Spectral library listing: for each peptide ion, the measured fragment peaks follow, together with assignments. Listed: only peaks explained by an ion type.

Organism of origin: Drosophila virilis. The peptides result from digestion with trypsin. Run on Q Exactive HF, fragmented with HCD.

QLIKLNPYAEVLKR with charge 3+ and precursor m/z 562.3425
[136.076, 42] (immonium Y), [175.119, 31] (y1), [214.155, 9] (a2), [242.148, 7] (b2), [416.299, 10] (y3)
[488.286, 12] (y8^2+), [515.369, 14] (y4), [556.337, 11] (prec-H2O^3+), [644.409, 33] (y5), [693.435, 29] (b6-NH3)
[715.447, 100] (y6), [878.501, 8] (y7), [975.563, 13] (y8)
Posterior probability: 99%